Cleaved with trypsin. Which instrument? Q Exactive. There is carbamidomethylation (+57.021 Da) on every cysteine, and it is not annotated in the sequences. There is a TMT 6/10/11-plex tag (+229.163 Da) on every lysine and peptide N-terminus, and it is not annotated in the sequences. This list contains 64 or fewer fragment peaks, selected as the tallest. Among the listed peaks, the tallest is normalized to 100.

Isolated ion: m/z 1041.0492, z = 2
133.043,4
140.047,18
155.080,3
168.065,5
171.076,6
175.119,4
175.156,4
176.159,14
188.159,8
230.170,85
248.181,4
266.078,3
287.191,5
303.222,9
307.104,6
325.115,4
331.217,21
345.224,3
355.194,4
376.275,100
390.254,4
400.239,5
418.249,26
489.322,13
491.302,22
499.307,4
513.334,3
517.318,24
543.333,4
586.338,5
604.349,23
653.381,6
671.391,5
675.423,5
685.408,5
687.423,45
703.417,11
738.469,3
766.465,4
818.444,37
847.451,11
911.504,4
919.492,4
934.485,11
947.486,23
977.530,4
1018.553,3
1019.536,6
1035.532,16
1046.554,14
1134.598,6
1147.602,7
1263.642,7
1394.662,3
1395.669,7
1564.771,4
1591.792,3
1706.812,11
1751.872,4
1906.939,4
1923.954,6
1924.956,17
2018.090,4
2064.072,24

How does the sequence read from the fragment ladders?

From precursor m/z 1041.0492 and charge 2+, the neutral mass comes to 2080.084 Da.

The y series goes from the C-terminus, and its starting value is water plus a proton (19.018):
y1 376.275: +357.257 = K(+229.16)
y2 491.302: +115.027 = D
y4 687.423: +196.121 = a gap consistent with P + V
y5 847.451: +160.028 = C(+57.02)
y6 934.485: +87.034 = S
y7 1035.532: +101.047 = T
y8 1134.598: +99.066 = V
y9 1263.642: +129.044 = E
y ion 1564.771: +301.129 = a gap of unknown composition
End of the y ladder to MH+: 516.32 = a gap consistent with M + R, after taking off the terminal +229.16

From a start of one proton (1.007), the b ions read from the N-terminal end:
b1 331.217: +330.210 = T with the terminal +229.16
b2 418.249: +87.032 = S
b3 517.318: +99.069 = V
b4 604.349: +87.031 = S
b5 703.417: +99.068 = V
b6 818.444: +115.027 = D
b7 947.486: +129.042 = E
b8 1046.554: +99.068 = V
b9 1147.602: +101.048 = T
b11 1394.662: +247.060 = a gap consistent with C(+57.02) + S

Result: TSVSVDEVTSC{196.121}DK, incomplete where a mass is shown.

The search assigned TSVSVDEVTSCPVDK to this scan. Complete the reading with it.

The gap of 196.121 is PV, calculated 196.121.
The whole peptide comes to 2080.076 Da, against 2080.084 measured.

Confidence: 99%
Annotation: 133.043 = C(cam) immonium; 230.170 = cleaved tag; 303.222 = a1; 331.217 = b1; 376.275 = y1; 390.254 = a2; 400.239 = b2-H2O; 418.249 = b2; 489.322 = a3; 491.302 = y2; 499.307 = b3-H2O; 517.318 = b3; 586.338 = b4-H2O; 604.349 = b4; 675.423 = a5; 685.408 = b5-H2O; 687.423 = y4; 703.417 = b5; 818.444 = b6; 847.451 = y5; 919.492 = a7; 934.485 = y6; 947.486 = b7; 1018.553 = a8; 1035.532 = y7; 1046.554 = b8; 1134.598 = y8; 1147.602 = b9; 1263.642 = y9; 1394.662 = b11; 1564.771 = y12